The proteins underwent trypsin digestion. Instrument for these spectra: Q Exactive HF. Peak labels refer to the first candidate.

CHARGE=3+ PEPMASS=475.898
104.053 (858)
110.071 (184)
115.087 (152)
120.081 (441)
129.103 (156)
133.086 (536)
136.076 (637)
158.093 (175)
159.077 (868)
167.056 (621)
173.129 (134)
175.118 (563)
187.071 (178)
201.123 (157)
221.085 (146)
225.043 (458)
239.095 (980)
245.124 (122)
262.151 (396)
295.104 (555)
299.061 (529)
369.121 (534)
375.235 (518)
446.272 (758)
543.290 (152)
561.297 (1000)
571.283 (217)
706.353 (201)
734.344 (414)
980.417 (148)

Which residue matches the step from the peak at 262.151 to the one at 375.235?
The residue matching the gap of 113.084 is leucine or isoleucine (L/I), residue mass 113.084.

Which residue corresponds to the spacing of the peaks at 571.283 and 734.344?
The separation is 163.061, consistent with tyrosine (Y) at residue mass 163.063.

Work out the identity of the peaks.
ion	m/z
immonium M	104.053
immonium Y	136.076
y1-17	158.093
a2	159.077
LS-28 internal	173.129
y1	175.118
b2	187.071
LS internal	201.123
y2-17	245.124
y2	262.151
y3	375.235
y4	446.272
y5-18	543.290
y5	561.297
b5	571.283
a6	706.353
b6	734.344
b8	980.417

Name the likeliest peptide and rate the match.
DAVREYMDALSR - very strong, 99%